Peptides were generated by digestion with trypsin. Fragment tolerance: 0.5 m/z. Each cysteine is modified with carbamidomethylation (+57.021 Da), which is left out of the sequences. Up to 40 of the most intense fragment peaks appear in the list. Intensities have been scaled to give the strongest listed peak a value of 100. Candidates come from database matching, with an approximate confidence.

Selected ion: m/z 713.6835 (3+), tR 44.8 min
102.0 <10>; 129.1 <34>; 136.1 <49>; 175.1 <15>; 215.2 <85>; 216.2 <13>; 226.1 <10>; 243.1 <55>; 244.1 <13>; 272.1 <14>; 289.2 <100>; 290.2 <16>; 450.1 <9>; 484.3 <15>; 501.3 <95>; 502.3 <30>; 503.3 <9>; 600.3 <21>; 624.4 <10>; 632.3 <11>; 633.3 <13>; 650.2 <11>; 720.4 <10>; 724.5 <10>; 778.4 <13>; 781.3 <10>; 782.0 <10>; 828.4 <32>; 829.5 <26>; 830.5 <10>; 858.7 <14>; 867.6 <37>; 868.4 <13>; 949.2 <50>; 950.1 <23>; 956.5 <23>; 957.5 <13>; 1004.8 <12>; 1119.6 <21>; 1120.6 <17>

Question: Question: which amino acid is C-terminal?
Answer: The residue is arginine (R).

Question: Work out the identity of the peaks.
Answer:
imm Y 136.1
y1 175.1
a2 215.2
b2 243.1
y2-17 272.1
y2 289.2
y4-17 484.3
y4 501.3
y4 isotope 502.3
y5 600.3
y10^2 624.4
y16^3 633.3
y12^2 724.5
y13^2 781.3
y7 828.4
y15^2 867.6
y16^2 949.2
y8 956.5
y8 isotope 957.5
y9 1119.6
y9 isotope 1120.6

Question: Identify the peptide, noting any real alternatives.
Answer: LEYGDNAEKYKDLVPDNR
Chance of being right: 0.99

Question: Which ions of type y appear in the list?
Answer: y1, y2, y4, y5, y7, y8, y9, y10, y12, y13, y15 and y16.